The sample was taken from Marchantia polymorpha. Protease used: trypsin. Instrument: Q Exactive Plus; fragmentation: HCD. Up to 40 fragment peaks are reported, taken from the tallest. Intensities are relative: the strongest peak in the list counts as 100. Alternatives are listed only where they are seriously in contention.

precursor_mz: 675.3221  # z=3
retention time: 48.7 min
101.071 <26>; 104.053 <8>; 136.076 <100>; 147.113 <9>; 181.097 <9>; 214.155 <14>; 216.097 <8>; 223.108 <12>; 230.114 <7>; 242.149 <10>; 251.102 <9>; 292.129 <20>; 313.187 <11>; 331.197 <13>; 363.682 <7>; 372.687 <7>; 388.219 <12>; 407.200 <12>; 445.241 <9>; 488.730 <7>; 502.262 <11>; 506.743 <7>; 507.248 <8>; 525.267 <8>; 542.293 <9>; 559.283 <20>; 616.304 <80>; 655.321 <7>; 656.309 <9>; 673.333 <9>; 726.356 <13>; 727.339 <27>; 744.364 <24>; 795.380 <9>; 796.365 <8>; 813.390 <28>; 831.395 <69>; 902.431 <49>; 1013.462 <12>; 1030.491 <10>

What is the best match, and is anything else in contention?
1. QLATQMASYQASQGGGGGPSK | 0.99

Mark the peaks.
101.071 (a1); 104.053 (immonium M); 136.076 (immonium Y); 147.113 (y1); 214.155 (a2); 216.097 (int. SQ); 223.108 (int. SY-CO); 230.114 (int. TQ); 242.149 (b2); 251.102 (int. SY); 292.129 (int. YQ); 313.187 (b3); 331.197 (y3); 363.682 (y9-H2O++); 372.687 (y9++); 388.219 (y4); 407.200 (y10-H2O++); 445.241 (y5); 502.262 (y6); 506.743 (y12-H2O++); 507.248 (y12-H2O++ isotope); 525.267 (b5-NH3); 542.293 (b5); 559.283 (y7); 616.304 (y8); 655.321 (b6-H2O); 656.309 (b6-NH3); 673.333 (b6); 726.356 (b7-H2O); 727.339 (b7-NH3); 744.364 (b7); 813.390 (b8-H2O); 831.395 (b8); 902.431 (y11); 1013.462 (y12-NH3); 1030.491 (y12)